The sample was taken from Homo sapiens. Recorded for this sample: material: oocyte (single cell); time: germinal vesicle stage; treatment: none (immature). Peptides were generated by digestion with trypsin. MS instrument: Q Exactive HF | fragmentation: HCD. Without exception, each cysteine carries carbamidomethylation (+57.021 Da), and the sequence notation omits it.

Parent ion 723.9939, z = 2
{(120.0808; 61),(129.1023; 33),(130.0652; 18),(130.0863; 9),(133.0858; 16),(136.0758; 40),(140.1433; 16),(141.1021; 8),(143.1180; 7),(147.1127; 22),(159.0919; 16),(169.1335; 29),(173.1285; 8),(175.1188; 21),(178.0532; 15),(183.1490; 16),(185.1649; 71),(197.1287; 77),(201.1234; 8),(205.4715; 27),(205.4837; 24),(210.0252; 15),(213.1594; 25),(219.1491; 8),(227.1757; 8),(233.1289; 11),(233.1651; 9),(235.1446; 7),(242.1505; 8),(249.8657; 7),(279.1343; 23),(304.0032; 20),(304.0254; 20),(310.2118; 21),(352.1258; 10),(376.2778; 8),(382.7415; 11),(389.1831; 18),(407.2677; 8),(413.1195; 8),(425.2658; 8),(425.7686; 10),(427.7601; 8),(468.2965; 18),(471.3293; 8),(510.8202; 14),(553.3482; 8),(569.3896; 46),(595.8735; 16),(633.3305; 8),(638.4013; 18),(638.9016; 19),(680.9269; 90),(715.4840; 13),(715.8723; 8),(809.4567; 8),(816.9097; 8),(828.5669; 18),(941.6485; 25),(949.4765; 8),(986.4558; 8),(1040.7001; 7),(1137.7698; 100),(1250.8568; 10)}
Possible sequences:
  VPIPVLLVSLLKR (confident, 99%)
Formula: C70H127N17O15; Precursor error: +2.4 ppm; Protein's organism: Homo sapiens; Order not fixed by the main ion series: V1-P2, V8-K12
What each peak is: y1 = 175.1188 | y6 = 715.4840 | y7 = 828.5669 | y8 = 941.6485 | y8++ = 471.3293 | y10 = 1137.7698 | y10++ = 569.3896 | y11 = 1250.8568 | b2 = 197.1287 | b3 = 310.2118 | b4 = 407.2677 | a2 = 169.1335